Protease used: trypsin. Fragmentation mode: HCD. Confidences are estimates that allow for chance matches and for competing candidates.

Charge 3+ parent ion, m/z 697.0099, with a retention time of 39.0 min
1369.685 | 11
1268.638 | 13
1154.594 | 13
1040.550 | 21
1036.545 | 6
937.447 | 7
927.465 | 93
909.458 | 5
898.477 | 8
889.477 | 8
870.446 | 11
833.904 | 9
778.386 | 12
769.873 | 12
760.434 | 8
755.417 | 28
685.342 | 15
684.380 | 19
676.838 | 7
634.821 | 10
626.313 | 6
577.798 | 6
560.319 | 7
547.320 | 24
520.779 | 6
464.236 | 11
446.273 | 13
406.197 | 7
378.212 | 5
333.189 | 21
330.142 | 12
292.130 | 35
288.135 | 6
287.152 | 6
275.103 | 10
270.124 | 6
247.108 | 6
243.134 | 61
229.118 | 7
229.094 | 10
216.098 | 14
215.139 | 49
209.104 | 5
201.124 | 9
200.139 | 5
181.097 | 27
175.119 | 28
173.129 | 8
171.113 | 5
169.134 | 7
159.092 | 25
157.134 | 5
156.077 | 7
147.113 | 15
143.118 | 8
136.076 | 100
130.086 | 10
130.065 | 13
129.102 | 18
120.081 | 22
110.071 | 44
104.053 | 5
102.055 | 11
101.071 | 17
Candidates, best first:
#1 LEYQWTNNIGDAHTIGTR - almost certain
Elemental formula: C91H137N27O30
Matched intensity: 78%
Precursor neutral mass: 2088.008 Da
Annotated peaks: 101.071 (immonium Q), 102.055 (immonium E), 110.071 (immonium H), 136.076 (immonium Y), 143.118 (int IG-CO), 159.092 (immonium W), 171.113 (int IG), 175.119 (y1), 209.104 (int AH), 215.139 (a2), 216.098 (int TN), 229.094 (int NN), 243.134 (b2), 270.124 (int WT-H2O), 288.135 (int WT), 292.130 (int YQ), 330.142 (int TNN), 333.189 (y3), 378.212 (y7²⁺), 406.197 (b3), 446.273 (y4), 464.236 (y9²⁺), 520.779 (y10²⁺), 547.320 (y5), 577.798 (y11²⁺), 626.313 (y12-NH3²⁺), 634.821 (y12²⁺), 676.838 (y13-NH3²⁺), 684.380 (y6), 685.342 (y13²⁺), 755.417 (y7), 769.873 (y14-NH3²⁺), 778.386 (y14²⁺), 833.904 (y15-NH3²⁺), 870.446 (y8), 909.458 (y9-H2O), 927.465 (y9), 1040.550 (y10), 1154.594 (y11), 1268.638 (y12), 1369.685 (y13)